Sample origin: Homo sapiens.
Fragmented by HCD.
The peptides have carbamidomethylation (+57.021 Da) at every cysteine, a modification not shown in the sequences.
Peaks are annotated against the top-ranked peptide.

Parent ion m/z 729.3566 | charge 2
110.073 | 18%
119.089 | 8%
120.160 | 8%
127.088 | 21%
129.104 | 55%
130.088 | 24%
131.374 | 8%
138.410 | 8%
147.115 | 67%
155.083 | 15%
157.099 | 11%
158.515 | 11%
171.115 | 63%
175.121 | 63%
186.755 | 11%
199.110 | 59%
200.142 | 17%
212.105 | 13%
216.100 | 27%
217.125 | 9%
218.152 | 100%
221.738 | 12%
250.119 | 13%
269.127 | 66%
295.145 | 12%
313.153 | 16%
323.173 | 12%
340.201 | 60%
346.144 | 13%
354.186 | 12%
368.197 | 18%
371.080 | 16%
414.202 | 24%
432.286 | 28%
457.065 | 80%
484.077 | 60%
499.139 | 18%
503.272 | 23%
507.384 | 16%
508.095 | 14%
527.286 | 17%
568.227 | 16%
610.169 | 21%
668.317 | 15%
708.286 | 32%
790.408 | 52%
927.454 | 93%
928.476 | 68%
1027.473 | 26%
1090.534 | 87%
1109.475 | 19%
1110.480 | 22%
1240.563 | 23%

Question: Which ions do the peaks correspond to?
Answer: 147.115 is y1 +K | 218.152 is y2 +A | 432.286 is y4 +TI | 790.408 is y7 +END | 927.454 is y8 +H | 1090.534 is y9 +Y | 155.083 is b2 +GP | 269.127 is b3 +N | 368.197 is b4 +V | 668.317 is b6 +YH | 1240.563 is b11 | 129.104 is y1-H2O | 130.088 is y1-NH3 | 200.142 is y2-H2O | 1109.475 is b10-H2O | 127.088 is a2 | 340.201 is a4 | 110.073 is H immonium | 1110.480 is b10-H2O isotope

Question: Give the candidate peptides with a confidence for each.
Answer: GPNVYHENDTIAK
Estimated confidence: 99%